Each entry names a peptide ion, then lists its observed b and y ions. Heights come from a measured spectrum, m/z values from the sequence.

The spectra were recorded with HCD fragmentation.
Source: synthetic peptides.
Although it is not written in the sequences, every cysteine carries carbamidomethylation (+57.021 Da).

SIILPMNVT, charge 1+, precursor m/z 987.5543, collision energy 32
(120.066,1) "y1"
(201.123,51) "b2"
(314.207,82) "b3"
(333.177,8) "y3"
(427.292,8) "b4"
(464.217,4) "y4"
(561.270,100) "y5"
(674.354,23) "y6"
(868.496,5) "b8"

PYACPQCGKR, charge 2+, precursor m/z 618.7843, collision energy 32
(175.119,12) "y1"
(261.123,55) "b2"
(332.160,14) "b3"
(570.258,20) "y9++"
(745.377,100) "y6"
(905.408,51) "y7"
(976.445,96) "y8"
(1139.508,34) "y9"

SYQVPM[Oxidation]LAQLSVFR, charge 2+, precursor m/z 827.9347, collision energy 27
(175.119,2) "y1"
(251.103,17) "b2"
(322.187,4) "y2"
(379.161,97) "b3"
(421.256,2) "y3"
(478.230,24) "b4"
(508.288,7) "y4"
(540.797,1) "y9++"
(575.282,1) "b5"
(589.324,74) "y10++"
(621.372,5) "y5"
(638.858,9) "y11++"
(702.887,1) "y12++"
(722.318,1) "b6"
(749.430,6) "y6"
(784.419,1) "y13++"
(820.468,8) "y7"
(835.402,1) "b7"
(906.439,1) "b8"
(933.552,5) "y8"
(1034.498,1) "b9"
(1080.587,2) "y9"
(1147.582,1) "b10"
(1177.640,100) "y10"
(1234.614,1) "b11"
(1276.708,8) "y11"
(1333.682,1) "b12"
(1404.767,1) "y12"
(1480.750,1) "b13"

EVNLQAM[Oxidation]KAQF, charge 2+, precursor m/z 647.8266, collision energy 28
(166.086,33) "y1"
(229.118,39) "b2"
(294.145,32) "y2"
(343.161,100) "b3"
(365.182,5) "y3"
(420.208,6) "y7++"
(456.245,29) "b4"
(465.739,9) "b8++"
(476.750,7) "y8++"
(493.277,31) "y4"
(501.258,19) "b9++"
(533.771,9) "y9++"
(565.287,12) "b10++"
(583.305,1) "y10++"
(584.304,12) "b5"
(640.312,29) "y5"
(655.341,9) "b6"
(711.349,80) "y6"
(802.376,7) "b7"
(839.408,46) "y7"
(930.471,4) "b8"
(952.492,19) "y8"
(1001.508,33) "b9"
(1066.535,22) "y9"
(1129.567,7) "b10"

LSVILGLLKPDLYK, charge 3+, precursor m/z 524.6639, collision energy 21
(147.113,2) "y1"
(201.123,47) "b2"
(300.192,5) "b3"
(310.176,1) "y2"
(318.174,1) "y5++"
(382.221,1) "y6++"
(413.276,3) "b4"
(423.260,3) "y3"
(438.763,1) "y7++"
(469.326,1) "b9++"
(495.305,1) "y8++"
(523.816,16) "y9++"
(526.360,1) "b5"
(538.287,1) "y4"
(575.366,1) "b11++"
(580.358,23) "y10++"
(583.381,1) "b6"
(635.340,4) "y5"
(636.900,45) "y11++"
(686.434,100) "y12++"
(696.465,1) "b7"
(729.950,73) "y13++"
(763.435,1) "y6"
(809.549,1) "b8"
(876.519,1) "y7"
(937.644,1) "b9"
(989.603,1) "y8"
(1046.625,1) "y9"
(1149.724,1) "b11"
(1159.708,1) "y10"
(1262.808,1) "b12"

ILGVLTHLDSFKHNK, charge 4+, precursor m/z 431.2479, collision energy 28
(147.113,71) "y1"
(227.175,17) "b2"
(261.156,100) "y2"
(284.197,6) "b3"
(380.709,4) "y6++"
(398.215,15) "y3"
(409.547,6) "y10+++"
(447.242,18) "y11+++"
(494.764,5) "y8++"
(499.272,16) "y13+++"
(536.967,16) "y14+++"
(563.294,40) "y9++"
(613.817,46) "y10++"
(670.359,64) "y11++"
(719.894,11) "y12++"
(748.404,41) "y13++"
(760.410,6) "y6"
(875.437,12) "y7"
(988.521,13) "y8"

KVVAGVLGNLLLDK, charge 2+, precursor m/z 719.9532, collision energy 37
(147.113,58) "y1"
(228.171,39) "b2"
(262.140,100) "y2"
(327.239,36) "b3"
(375.224,78) "y3"
(455.298,15) "b5"
(476.303,3) "b10++"
(488.308,70) "y4"
(554.366,28) "b6"
(601.392,38) "y5"
(667.450,22) "b7"
(715.435,20) "y6"
(772.456,86) "y7"
(838.515,37) "b9"
(885.540,65) "y8"
(951.599,29) "b10"
(984.609,12) "y9"
(1041.630,62) "y10"
(1064.683,8) "b11"
(1112.667,60) "y11"
(1177.767,3) "b12"
(1211.736,51) "y12"
(1310.804,11) "y13"

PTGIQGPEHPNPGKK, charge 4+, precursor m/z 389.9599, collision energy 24
(147.113,11) "y1"
(199.108,9) "b2"
(215.145,8) "y4++"
(256.129,20) "b3"
(275.208,5) "y2"
(320.692,15) "y6++"
(335.182,16) "y9+++"
(369.213,47) "b4"
(389.222,11) "y7++"
(429.282,15) "y4"
(453.743,12) "y8++"
(502.270,49) "y9++"
(530.780,100) "y10++"
(640.378,26) "y6"
(777.437,7) "y7"

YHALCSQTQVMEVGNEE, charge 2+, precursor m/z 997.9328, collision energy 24
(148.060,2) "y1"
(277.103,37) "y2"
(301.130,7) "b2"
(372.167,12) "b3"
(391.146,22) "y3"
(448.167,67) "y4"
(481.213,2) "b8++"
(485.251,10) "b4"
(545.243,7) "b9++"
(547.236,75) "y5"
(594.777,14) "b10++"
(645.281,15) "b5"
(660.297,2) "b11++"
(676.278,34) "y6"
(724.818,36) "b12++"
(732.313,6) "b6"
(774.353,17) "b13++"
(802.863,6) "b14++"
(807.319,47) "y7"
(859.885,15) "b15++"
(860.372,28) "b7"
(906.387,15) "y8"
(916.401,15) "y16++"
(924.406,49) "b16++"
(961.420,24) "b8"
(1034.446,5) "y9"
(1089.478,42) "b9"
(1135.494,6) "y10"
(1188.547,100) "b10"
(1263.552,2) "y11"
(1319.587,60) "b11"
(1350.584,4) "y12"
(1448.630,75) "b12"
(1547.698,96) "b13"
(1604.720,17) "b14"
(1718.762,8) "b15"

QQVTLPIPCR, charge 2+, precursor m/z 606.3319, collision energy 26
(175.119,1) "y1"
(257.124,12) "b2"
(321.673,4) "y5++"
(335.150,1) "y2"
(356.193,6) "b3"
(378.215,2) "y6++"
(432.202,24) "y3"
(457.241,2) "b4"
(545.286,2) "y4"
(570.325,3) "b5"
(642.339,100) "y5"
(755.423,13) "y6"
(780.461,1) "b7"
(856.471,28) "y7"
(955.539,22) "y8"

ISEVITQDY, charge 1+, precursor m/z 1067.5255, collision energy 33
(182.081,13) "y1"
(201.123,20) "b2"
(297.108,6) "y2"
(330.166,75) "b3"
(425.167,9) "y3"
(429.234,100) "b4"
(526.214,13) "y4"
(542.318,12) "b5"
(639.298,3) "y5"
(771.425,1) "b7"
(886.452,3) "b8"